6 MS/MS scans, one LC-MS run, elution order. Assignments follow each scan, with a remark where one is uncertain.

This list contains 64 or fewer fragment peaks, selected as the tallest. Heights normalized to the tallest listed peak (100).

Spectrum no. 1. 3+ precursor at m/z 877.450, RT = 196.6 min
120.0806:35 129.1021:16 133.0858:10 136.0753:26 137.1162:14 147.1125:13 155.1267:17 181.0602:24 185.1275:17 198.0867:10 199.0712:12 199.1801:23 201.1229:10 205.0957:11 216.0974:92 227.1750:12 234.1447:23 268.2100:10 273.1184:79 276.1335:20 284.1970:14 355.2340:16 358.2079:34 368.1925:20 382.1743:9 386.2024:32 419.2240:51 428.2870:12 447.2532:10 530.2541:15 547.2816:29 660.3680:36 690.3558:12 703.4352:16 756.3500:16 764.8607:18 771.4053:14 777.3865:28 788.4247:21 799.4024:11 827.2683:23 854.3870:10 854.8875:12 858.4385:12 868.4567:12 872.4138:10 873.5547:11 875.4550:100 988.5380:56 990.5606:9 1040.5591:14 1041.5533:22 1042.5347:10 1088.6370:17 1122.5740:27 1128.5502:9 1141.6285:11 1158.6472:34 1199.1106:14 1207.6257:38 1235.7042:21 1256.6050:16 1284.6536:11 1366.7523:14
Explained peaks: y1 +K (147.1125); y2 +S (234.1447); y4 +GQ (419.2240); y5 +Q (547.2816); y6 +L (660.3680); y7 +Q (788.4247); y8 +S (875.4550); y9 +L (988.5380); y11 +GL (1158.6472); y20++ (1122.5740); y22++ +GL (1207.6257); b2 +SQ (216.0974); b3 +G (273.1184); b4 +L (386.2024); b10 (1128.5502); b11 +Q (1256.6050); b14++ +SQG (764.8607); y1-H2O (129.1021); y5-NH3 (530.2541); y7-NH3 (771.4053); y8-NH3 (858.4385); y11-NH3 (1141.6285); y22-NH3++ (1199.1106); b2-H2O (198.0867); b2-NH3 (199.0712); b4-H2O (368.1925); b14-NH3++ (756.3500); a4 (358.2079); int. LL-CO (199.1801); int. LS (201.1229); int. LL (227.1750); int. GLL (284.1970); imm Y (136.0753)
Peptide: SQGLSQLYHNQSQGLLSQLQGQSK isolated at M+1
Confidence: 0.90
Modifications: none
Explained intensity: 67%

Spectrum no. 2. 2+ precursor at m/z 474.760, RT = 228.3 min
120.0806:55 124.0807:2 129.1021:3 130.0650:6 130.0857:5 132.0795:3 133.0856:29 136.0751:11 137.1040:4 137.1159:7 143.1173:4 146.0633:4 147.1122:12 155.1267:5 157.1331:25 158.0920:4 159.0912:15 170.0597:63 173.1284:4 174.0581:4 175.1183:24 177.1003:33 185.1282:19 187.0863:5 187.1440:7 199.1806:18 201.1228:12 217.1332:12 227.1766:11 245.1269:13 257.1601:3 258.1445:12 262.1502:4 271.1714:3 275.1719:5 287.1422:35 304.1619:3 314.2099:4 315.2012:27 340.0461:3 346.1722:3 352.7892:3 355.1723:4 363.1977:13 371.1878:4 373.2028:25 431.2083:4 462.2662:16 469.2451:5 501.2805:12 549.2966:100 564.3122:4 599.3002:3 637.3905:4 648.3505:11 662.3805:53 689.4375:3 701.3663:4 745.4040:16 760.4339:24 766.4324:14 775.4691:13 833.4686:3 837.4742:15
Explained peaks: y1 +R (175.1183); y2 +S (262.1502); y3 +T (363.1977); y4 +V (462.2662); y5 +S (549.2966); y6 +L (662.3805); y7 +L (775.4691); b1 +[Acetyl]-M (174.0581); b2 +L (287.1422); y1-NH3 (158.0920); y2-NH3 (245.1269); y3-NH3 (346.1722); b4-H2O (469.2451); a1 (146.0633)
Peptide: [Acetyl]-MLLSVTSR
Confidence: 0.90
Modifications: acetylation on the N-terminus
Explained intensity: 33%

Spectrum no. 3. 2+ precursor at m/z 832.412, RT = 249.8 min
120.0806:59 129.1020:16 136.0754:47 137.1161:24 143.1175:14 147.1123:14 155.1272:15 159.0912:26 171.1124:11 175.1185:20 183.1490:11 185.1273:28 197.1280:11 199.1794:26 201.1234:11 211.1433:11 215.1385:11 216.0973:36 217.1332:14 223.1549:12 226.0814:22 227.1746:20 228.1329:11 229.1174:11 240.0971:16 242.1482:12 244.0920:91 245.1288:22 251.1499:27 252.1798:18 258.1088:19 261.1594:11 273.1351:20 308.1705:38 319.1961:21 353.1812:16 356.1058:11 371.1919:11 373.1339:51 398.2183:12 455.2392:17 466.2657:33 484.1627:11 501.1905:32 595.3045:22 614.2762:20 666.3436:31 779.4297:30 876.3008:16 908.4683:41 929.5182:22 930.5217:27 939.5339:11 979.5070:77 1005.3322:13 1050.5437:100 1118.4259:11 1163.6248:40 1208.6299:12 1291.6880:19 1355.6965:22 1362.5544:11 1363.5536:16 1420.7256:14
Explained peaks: y1 +K (147.1123); y3 +TA (319.1961); y4 +F (466.2657); y5 +E (595.3045); y6 +A (666.3436); y7 +L (779.4297); y8 +E (908.4683); y9 +A (979.5070); y10 +A (1050.5437); y11 +L (1163.6248); y12 +Q (1291.6880); y13 +E (1420.7256); b2 +NQ[Deamidated] (244.0920); b3 +E (373.1339); b4 +Q (501.1905); b5 +L (614.2762); y1-H2O (129.1020); y2-NH3 (201.1234); b2-H2O (226.0814); b3-NH3 (356.1058); b4-NH3 (484.1627); a2 (216.0973); int. LA (185.1273); int. EQ-H2O (240.0971); int. QL (242.1482); int. EQ (258.1088); int. EQL-H2O (353.1812); int. EQL (371.1919); imm F (120.0806)
Peptide: NQ[Deamidated]EQLAAELAEFTAK
Confidence: 0.60
Alternative assignments: N[Deamidated]QEQLAAELAEFTAK 0.40

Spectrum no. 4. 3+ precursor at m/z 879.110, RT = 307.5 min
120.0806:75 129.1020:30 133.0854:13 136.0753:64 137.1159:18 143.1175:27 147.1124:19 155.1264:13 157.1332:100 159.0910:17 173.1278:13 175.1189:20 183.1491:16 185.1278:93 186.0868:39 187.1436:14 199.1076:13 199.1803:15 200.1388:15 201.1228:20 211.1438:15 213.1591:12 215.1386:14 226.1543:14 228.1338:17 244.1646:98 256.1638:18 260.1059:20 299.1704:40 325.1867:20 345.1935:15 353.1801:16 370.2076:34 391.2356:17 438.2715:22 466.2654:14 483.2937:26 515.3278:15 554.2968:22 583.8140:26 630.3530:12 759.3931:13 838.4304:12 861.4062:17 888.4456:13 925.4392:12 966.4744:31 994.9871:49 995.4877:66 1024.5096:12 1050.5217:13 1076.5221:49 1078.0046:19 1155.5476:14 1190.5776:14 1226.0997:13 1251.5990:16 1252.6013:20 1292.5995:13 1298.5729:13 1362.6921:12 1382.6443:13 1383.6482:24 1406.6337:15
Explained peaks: y1 +K (147.1124); y2 +P (244.1646); y3 +F (391.2356); y4 +Y (554.2968); y7 +QQD (925.4392); y8 +V (1024.5096); y9 +M (1155.5476); y10 +H (1292.5995); y11 +N (1406.6337); y14++ +MAL (861.4062); y16++ +PL (966.4744); y17++ +G (994.9871); y18++ +Y (1076.5221); b2 +AI (185.1278); b3 +A (256.1638); b4 +N (370.2076); b5 +L (483.2937); y1-H2O (129.1020); y2-H2O (226.1543); b4-NH3 (353.1801); b5-NH3 (466.2654); a2 (157.1332); int. PL-CO (183.1491); int. AN (186.0868); int. NL-CO (200.1388); int. PL (211.1438); int. NL (228.1338); int. IAN (299.1704); imm F (120.0806); imm Y (136.0753); y17++ M+1 (995.4877)
Peptide: AIANLYGPLMALNHMVQQDYFPK isolated at M+1
Confidence: 0.90
Modifications: none
Explained intensity: 67%

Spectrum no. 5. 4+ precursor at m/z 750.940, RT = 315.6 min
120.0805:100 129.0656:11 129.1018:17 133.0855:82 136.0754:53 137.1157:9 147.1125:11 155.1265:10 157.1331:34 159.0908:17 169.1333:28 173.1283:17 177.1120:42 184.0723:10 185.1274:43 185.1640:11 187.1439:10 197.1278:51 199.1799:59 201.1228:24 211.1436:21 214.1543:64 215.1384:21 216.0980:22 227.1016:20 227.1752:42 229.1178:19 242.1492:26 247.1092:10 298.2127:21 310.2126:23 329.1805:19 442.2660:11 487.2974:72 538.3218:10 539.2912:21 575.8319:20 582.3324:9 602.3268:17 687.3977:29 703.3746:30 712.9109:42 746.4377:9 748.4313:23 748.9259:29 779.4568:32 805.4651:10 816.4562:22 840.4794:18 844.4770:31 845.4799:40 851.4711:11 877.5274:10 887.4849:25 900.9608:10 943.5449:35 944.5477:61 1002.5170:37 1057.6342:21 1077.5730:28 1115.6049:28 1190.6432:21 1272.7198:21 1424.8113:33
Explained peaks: y1 +K (147.1125); y4 +PSR (487.2974); y5 +D (602.3268); y6 +T (703.3746); y7 +L (816.4562); y8 +A (887.4849); y9 +D (1002.5170); y10 +L (1115.6049); y13 +PVL (1424.8113); y13++ (712.9109); y14++ +A (748.4313); y16++ +AI (840.4794); b2 +QI (242.1492); y1-H2O (129.1018); b8-NH3 (851.4711); b10-NH3 (1077.5730); b10-NH3++ (539.2912); b11-NH3 (1190.6432); b13-H2O++ (687.3977); b15-H2O++ (779.4568); b17-H2O++ (877.5274); a2 (214.1543); parent-NH3++++ (746.4377); int. ILA (298.2127); int. PVL (310.2126); int. PVLLD (538.3218)
Peptide: QIGSVIRNPEILAIAPVLLDALTDPSRK isolated at M+1
Confidence: 0.85
Modifications: none
Explained intensity: 39%

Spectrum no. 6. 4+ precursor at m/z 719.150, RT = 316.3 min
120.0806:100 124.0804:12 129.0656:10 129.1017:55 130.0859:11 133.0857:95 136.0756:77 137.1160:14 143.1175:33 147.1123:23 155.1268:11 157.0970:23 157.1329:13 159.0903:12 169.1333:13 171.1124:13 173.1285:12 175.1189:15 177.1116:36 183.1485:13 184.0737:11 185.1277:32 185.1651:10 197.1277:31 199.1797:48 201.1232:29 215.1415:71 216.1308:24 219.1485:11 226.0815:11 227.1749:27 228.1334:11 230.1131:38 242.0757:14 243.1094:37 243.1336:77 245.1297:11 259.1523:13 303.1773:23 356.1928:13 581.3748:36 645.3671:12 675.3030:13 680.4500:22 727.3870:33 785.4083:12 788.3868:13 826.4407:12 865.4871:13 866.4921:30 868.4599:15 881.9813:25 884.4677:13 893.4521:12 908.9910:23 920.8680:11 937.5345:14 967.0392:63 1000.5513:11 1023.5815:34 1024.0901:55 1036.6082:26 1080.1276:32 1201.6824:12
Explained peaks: y1 +K (147.1123); y5 (581.3748); y6 +V (680.4500); y8 +EQ (937.5345); y16++ (881.9813); y18++ +GI (967.0392); y19++ +L (1023.5815); y20++ +L (1080.1276); y22++ +N[Deamidated]Q (1201.6824); b2 +IE (243.1336); b13++ (727.3870); y1-H2O (129.1017); y1-NH3 (130.0859); y12-H2O++ (645.3671); a2 (215.1415); y19++ M+1 (1024.0901)
Peptide: IETQN[Deamidated]QLLGIADRLEAGLEQVHLALK
Confidence: 0.45
Alternative assignments: IETQNQ[Deamidated]LLGIADRLEAGLEQVHLALK 0.20; IETQ[Deamidated]NQLLGIADRLEAGLEQVHLALK 0.15; IETQNQLLGIADRLEAGLEQVHLALK isolated at M+1 0.05

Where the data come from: Species of origin: Homo sapiens. SILAC (light, medium, heavy) labelled cells pulsed with AHA and chased; newly synthesised proteins enriched, some samples eluted at 125 mM and 500 mM steps; LC-MS/MS on Q Exactive. Recorded for this sample: material: cells. Peptides were generated by digestion with trypsin. Fragmented by HCD.